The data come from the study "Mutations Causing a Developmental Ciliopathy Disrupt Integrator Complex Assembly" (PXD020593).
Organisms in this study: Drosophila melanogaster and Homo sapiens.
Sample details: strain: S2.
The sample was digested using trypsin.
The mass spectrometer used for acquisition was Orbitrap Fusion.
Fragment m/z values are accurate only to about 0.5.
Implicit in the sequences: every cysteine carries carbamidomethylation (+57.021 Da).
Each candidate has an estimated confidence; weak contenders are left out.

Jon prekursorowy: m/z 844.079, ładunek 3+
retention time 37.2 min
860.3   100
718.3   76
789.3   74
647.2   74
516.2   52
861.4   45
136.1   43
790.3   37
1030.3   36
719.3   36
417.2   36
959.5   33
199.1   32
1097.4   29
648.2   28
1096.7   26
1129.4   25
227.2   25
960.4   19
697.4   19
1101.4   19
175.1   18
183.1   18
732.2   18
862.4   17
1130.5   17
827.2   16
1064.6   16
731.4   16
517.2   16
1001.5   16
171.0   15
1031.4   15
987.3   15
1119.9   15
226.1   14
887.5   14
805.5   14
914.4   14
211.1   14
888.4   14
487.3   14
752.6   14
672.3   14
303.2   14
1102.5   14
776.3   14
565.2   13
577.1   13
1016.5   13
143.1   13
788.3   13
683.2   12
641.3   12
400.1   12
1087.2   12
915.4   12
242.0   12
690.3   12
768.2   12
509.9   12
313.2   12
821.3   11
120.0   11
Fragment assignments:
  175.1 y1
  577.1 y5
  690.3 y6
  987.3 y8
  788.3 y13(2+)
  1096.7 y18(2+)
  211.1 b2
  697.4 b6
  672.3 y6-18
  183.1 a2
  731.4 y12(2+) or y18(3+)
  120.0 imm(F)
Match: LPQPNFQMLDM[Oxidation]VICHLTDVSR
Estimated probability: 85%
Mods: oxidation on M11 | Monoisotopic mass: 2529.2178 Da | Intensity explained: 13% | Protein match: Rho GTPase-activating protein Graf (Graf, X2JDY8) | Location: 517-537 | Measured neutral mass: 2529.215 Da | Order taken from the database: L1-P2, P4-F6, Q7-M8, L9-I13, C14-H15, T17-S20